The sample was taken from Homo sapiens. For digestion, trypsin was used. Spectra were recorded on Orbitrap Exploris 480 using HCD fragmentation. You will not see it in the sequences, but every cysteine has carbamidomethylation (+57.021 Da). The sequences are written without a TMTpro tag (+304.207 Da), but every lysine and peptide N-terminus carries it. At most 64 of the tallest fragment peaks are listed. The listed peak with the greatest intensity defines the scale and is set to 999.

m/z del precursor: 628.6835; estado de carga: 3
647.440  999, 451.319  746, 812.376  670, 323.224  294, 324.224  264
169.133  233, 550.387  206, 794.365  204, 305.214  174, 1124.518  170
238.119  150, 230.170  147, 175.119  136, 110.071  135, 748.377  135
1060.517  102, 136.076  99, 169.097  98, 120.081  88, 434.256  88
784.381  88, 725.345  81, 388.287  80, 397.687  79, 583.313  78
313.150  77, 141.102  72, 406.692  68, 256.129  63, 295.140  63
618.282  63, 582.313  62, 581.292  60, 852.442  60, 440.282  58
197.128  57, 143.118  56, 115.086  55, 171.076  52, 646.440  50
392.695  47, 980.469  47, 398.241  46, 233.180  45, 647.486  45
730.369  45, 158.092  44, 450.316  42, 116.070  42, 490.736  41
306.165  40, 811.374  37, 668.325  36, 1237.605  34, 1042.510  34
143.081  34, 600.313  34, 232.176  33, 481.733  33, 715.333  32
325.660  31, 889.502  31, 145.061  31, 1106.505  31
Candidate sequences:
* EM[Oxidation]SGSPASGIPVK (99%)
Error: -1.7 ppm | Intensity explained: 67% | Bond coverage: 10 of 12
Marked peaks:
* 451.319 = y1
* 550.387 = y2
* 647.440 = y3
* 324.224 = y3++
* 434.256 = b1
* 581.292 = b2
* 668.325 = b3
* 725.345 = b4
* 812.376 = b5
* 980.469 = b7
* 1124.518 = b9
* 1237.605 = b10
* 748.377 = b5-CH4SO
* 794.365 = b5-H2O
* 1060.517 = b9-CH4SO
* 1106.505 = b9-H2O
* 784.381 = a5
* 141.102 = int. PA-CO
* 145.061 = int. SG
* 169.097 = int. PA
* 169.133 = int. PV-CO
* 197.128 = int. PV
* 238.119 = int. SPA-H2O
* 256.129 = int. SPA
* 313.150 = int. GSPA
* 305.214 = tag ion